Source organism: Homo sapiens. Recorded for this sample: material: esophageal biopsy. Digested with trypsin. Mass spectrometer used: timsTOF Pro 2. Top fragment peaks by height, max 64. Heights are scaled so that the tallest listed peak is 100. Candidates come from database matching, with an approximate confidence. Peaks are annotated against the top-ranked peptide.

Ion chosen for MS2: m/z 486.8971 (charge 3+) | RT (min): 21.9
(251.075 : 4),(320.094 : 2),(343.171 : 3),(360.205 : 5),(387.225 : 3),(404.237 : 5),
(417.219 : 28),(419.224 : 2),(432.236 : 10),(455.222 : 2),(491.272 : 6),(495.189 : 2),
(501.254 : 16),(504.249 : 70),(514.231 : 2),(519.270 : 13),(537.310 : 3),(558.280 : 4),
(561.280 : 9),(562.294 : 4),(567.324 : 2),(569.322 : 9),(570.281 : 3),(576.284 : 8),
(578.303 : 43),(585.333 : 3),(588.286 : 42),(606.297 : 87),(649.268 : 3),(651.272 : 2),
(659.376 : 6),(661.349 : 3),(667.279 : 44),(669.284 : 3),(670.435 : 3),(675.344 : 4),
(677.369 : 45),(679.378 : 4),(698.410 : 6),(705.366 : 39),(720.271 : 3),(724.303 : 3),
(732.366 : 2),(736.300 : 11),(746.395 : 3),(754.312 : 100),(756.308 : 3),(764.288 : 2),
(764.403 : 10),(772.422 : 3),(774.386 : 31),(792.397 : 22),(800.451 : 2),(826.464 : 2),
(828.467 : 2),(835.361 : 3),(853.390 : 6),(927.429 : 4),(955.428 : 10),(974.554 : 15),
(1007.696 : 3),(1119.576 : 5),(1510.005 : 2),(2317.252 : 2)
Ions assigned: 754.312 = y8+ | 606.297 = b6+ | 504.249 = y6+ | 677.369 = a7+ | 667.279 = y7+ | 578.303 = a6+ | 588.286 = b6-H2O+ | 705.366 = b7+ | 774.386 = b8-H2O+ | 417.219 = y5+ | 792.397 = b8+ | 501.254 = b5-H2O+ | 519.270 = b5+ | 736.300 = y8-H2O+ | 432.236 = b4+ | 955.428 = b9+ | 764.403 = a8+ | 853.390 = y9+ | 491.272 = a5+ | 360.205 = y4+ | 404.237 = a4+ | 927.429 = a9+ | 649.268 = y7-H2O+ | 343.171 = y4-NH3+ | 835.361 = y9-H2O+ | 514.231 = y11++
ID: RGAFSSVSM(diox)SGGAGR, probability 0.90
Bonds covered: 8 of 14
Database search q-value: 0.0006
Protein: Keratin, type II cytoskeletal 4 (KRT4, P19013)
Species: Homo sapiens